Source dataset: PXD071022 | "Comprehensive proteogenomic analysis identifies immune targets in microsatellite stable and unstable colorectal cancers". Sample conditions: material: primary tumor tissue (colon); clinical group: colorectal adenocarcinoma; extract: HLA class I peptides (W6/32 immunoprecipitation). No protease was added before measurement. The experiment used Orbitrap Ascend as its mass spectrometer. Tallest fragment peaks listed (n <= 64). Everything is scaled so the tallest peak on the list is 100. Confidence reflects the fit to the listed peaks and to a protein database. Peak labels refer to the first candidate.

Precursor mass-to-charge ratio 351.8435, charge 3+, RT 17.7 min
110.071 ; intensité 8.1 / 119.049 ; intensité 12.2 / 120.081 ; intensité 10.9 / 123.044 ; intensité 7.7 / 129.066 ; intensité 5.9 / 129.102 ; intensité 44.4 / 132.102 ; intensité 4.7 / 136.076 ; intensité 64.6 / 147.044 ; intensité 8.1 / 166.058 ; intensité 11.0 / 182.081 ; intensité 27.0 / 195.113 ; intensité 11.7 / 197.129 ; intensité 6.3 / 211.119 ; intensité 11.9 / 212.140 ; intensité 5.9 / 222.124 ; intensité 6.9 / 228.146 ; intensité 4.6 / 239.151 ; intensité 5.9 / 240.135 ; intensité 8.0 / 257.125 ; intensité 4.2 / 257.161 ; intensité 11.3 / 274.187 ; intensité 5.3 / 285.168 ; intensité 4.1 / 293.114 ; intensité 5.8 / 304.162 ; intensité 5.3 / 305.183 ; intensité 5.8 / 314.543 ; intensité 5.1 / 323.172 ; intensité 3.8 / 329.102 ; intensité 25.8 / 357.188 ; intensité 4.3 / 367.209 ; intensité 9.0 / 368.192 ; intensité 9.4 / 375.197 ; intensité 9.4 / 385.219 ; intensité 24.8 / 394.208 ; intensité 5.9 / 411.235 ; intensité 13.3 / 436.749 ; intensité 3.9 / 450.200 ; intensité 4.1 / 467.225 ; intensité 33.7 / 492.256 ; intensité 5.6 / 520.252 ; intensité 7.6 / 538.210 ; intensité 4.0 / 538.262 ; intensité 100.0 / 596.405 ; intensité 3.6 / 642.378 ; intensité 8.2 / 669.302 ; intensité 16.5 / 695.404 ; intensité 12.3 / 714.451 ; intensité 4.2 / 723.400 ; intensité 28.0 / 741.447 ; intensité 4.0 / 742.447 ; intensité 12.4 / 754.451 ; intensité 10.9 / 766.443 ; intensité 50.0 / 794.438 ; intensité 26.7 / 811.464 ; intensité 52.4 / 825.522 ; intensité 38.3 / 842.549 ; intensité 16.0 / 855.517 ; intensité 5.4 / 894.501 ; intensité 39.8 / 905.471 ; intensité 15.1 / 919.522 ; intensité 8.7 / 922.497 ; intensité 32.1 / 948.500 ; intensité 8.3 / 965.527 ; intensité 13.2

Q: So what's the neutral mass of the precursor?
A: 1052.509 Da. Working: subtract the proton mass 1.00728 from the m/z, then multiply by 3.

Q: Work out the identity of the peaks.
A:
  182.08 y1
  467.23 y3
  538.26 y4
  669.30 y5
  257.16 b2
  385.22 b3
  293.11 y2-H2O
  450.20 y3-NH3
  520.25 y4-H2O
  239.15 b2-H2O
  240.14 b2-NH3
  120.08 b2-H2O^2
  367.21 b3-H2O
  368.19 b3-NH3
  357.19 internal ARE
  136.08 immonium Y

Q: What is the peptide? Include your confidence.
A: KQQMAREY, 0.99

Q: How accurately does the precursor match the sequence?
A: The m/z calculates to 351.8430, so the error is +1.3 ppm.